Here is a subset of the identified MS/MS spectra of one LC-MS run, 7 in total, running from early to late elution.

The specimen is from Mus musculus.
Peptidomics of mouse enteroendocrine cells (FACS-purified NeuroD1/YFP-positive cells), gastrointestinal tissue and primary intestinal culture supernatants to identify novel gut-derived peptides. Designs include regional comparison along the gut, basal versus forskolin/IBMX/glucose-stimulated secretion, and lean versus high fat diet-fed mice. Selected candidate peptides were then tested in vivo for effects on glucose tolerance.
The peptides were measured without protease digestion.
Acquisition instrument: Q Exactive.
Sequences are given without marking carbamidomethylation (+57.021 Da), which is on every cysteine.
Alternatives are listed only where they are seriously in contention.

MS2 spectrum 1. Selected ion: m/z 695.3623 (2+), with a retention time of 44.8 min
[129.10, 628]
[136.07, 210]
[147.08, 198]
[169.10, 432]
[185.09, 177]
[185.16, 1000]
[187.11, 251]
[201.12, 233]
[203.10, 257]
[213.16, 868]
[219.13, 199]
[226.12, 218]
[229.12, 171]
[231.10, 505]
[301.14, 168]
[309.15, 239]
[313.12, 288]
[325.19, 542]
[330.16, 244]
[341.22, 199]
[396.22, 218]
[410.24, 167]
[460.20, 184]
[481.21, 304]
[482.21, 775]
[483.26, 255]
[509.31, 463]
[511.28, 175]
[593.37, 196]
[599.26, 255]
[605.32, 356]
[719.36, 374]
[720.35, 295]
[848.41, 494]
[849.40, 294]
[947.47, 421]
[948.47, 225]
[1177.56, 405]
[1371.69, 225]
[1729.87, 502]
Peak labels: 605.32 -> y7, 719.36 -> y8, 848.41 -> y9, 947.47 -> y10, 1177.56 -> y12, 213.16 -> b2, 129.10 -> y1-18, 185.16 -> a2, 330.16 -> int(VTE)
What it could be:
- LVTEVENGGSLGSK (prob. 0.90)
Monoisotopic mass: 1388.7147 Da
Mass error: -3.4 ppm
Taxon: Mus musculus
Neutral mass: 1388.710 Da

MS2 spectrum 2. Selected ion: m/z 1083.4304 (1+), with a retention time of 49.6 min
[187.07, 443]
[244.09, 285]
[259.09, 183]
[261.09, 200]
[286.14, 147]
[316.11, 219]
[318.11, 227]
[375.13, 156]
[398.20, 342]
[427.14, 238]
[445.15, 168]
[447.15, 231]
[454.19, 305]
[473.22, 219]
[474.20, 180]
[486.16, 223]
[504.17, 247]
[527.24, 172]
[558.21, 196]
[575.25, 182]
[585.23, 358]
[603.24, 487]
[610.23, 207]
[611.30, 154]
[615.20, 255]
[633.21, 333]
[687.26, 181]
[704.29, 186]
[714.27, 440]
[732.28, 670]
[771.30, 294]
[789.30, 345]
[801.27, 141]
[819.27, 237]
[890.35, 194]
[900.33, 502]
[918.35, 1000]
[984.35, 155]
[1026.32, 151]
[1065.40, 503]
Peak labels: 610.23 -> y5, 984.35 -> y9, 286.14 -> b3, 474.20 -> b5, 603.24 -> b6, 732.28 -> b7, 789.30 -> b8, 918.35 -> b9, 585.23 -> b6-18, 714.27 -> b7-18, 771.30 -> b8-18, 900.33 -> b9-18, 575.25 -> a6, 704.29 -> a7, 890.35 -> a9, 187.07 -> int(GE), 244.09 -> int(GEG), 259.09 -> int(EE), 261.09 -> int(ME), 316.11 -> int(EEG), 318.11 -> int(EGM), 375.13 -> int(GEGM), 445.15 -> int(EEGE), 447.15 -> int(EGME)
What it could be:
- VGEGMEEGEF (prob. 0.99)
Monoisotopic mass: 1082.4226 Da
Mass error: +0.4 ppm
Neutral mass: 1082.423 Da

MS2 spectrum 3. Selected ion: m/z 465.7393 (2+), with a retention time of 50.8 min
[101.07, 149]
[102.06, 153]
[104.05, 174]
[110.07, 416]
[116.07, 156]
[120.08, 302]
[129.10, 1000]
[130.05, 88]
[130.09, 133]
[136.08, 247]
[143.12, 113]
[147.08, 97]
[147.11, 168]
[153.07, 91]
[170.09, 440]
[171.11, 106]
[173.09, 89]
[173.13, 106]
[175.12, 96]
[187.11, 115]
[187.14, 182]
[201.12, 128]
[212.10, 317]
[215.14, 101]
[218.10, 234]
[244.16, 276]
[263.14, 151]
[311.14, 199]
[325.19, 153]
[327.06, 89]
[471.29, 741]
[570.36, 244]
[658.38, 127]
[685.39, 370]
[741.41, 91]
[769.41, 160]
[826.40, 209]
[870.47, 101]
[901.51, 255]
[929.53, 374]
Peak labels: 147.11 -> y1, 471.29 -> y4, 570.36 -> y5, 685.39 -> y6, 129.10 -> y1-18, 130.09 -> y1-17, 218.10 -> a2, 325.19 -> int(PNI), 104.05 -> immonium M
What it could be:
- NMDVPNIK (prob. 0.95)
Monoisotopic mass: 929.4641 Da
Mass error: -0.0 ppm
Neutral mass: 929.464 Da

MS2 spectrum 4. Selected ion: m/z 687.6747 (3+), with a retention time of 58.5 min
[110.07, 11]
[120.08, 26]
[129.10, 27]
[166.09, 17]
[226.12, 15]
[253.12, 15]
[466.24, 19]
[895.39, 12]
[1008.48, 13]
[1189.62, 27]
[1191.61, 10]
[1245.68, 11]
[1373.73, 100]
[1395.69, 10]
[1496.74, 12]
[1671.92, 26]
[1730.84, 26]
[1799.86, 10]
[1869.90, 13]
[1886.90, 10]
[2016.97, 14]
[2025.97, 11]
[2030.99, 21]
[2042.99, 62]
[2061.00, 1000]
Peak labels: 1395.69 -> y14, 1496.74 -> y15, 1730.84 -> y17, 1799.86 -> b18, 1886.90 -> b19, 2061.00 -> parent, 120.08 -> immonium F
What it could be:
- SSRSFTSGPGARISSSSFSR (prob. 0.90)
Monoisotopic mass: 2060.0035 Da
Mass error: -0.6 ppm
Taxon: Mus musculus
Neutral mass: 2060.002 Da

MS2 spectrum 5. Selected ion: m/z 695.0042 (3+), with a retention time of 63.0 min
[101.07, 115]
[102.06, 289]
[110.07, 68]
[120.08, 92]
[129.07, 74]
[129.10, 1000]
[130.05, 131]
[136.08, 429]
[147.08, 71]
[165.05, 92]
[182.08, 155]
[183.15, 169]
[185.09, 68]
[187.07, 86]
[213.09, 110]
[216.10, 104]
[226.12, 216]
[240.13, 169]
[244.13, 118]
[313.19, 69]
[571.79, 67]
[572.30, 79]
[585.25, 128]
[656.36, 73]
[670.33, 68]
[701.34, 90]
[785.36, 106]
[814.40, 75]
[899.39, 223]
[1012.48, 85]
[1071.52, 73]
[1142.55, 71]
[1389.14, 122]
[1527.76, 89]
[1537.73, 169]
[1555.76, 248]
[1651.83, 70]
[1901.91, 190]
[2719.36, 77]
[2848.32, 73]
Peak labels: 182.08 -> y1, 670.33 -> y5, 785.36 -> y6, 899.39 -> y7, 1012.48 -> y8, 216.10 -> b2, 572.30 -> b5, 701.34 -> b6, 1071.52 -> b9, 1901.91 -> b16, 101.07 -> immonium Q, 102.06 -> immonium E, 120.08 -> immonium F, 136.08 -> immonium Y
What it could be:
- TNEKVELQELNDRFANY (prob. 0.90)
Monoisotopic mass: 2082.0018 Da
Mass error: -5.3 ppm
Neutral mass: 2081.991 Da

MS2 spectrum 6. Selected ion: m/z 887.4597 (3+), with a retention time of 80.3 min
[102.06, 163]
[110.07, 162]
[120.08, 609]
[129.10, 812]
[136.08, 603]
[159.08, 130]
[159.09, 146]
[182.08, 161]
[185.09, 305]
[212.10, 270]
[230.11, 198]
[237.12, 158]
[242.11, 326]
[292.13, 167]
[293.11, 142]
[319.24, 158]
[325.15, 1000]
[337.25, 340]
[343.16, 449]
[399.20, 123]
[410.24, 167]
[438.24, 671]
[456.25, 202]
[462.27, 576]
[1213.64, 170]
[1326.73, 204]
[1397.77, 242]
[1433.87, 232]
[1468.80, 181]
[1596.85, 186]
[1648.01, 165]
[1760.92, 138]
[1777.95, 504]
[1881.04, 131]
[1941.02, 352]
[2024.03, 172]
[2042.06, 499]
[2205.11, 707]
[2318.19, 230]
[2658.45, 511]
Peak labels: 182.08 -> y1, 1777.95 -> y15, 1941.02 -> y16, 2042.06 -> y17, 2205.11 -> y18, 2318.19 -> y19, 185.09 -> b2, 242.11 -> b3, 343.16 -> b4, 456.25 -> b5, 292.13 -> y2-18, 293.11 -> y2-17, 1760.92 -> y15-17, 2024.03 -> y17-18, 325.15 -> b4-18, 438.24 -> b5-18, 159.08 -> int(GT), 212.10 -> int(AGT-18), 230.11 -> int(AGT), 102.06 -> immonium E, 120.08 -> immonium F, 136.08 -> immonium Y, 159.09 -> immonium W
What it could be:
- [+42.0106]-AAGTLYTYPENWRAFKALIAAQY (prob. 0.90)
Monoisotopic mass: 2659.3435 Da
Mass error: +5.2 ppm
Taxon: Mus musculus
Neutral mass: 2659.357 Da

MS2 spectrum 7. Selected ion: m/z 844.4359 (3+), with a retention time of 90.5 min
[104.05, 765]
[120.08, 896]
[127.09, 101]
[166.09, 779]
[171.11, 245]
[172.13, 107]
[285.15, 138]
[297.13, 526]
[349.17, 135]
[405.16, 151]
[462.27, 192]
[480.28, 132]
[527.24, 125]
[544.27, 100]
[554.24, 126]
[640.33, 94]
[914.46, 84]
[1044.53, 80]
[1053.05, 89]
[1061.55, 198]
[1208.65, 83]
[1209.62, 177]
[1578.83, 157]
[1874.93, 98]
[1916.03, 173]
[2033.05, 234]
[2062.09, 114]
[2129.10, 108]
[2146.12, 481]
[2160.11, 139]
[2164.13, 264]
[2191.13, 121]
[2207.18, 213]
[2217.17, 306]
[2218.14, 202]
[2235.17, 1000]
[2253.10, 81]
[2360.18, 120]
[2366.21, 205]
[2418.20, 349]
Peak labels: 166.09 -> y1, 297.13 -> y2, 1874.93 -> y15, 2160.11 -> y18, 2418.20 -> y21, 1209.62 -> y21^2, 171.11 -> b2, 285.15 -> b3, 544.27 -> b6, 914.46 -> b9, 1916.03 -> b17, 2164.13 -> b19, 2235.17 -> b20, 2366.21 -> b21, 527.24 -> b6-17, 640.33 -> b7-17, 2146.12 -> b19-18, 2217.17 -> b20-18, 2218.14 -> b20-17, 2207.18 -> a20, 104.05 -> immonium M, 120.08 -> immonium F
What it could be:
- IGNSTAIQELFKRISEQFTAMF (prob. 0.99)
Monoisotopic mass: 2530.2890 Da
Mass error: -1.2 ppm
Neutral mass: 2530.286 Da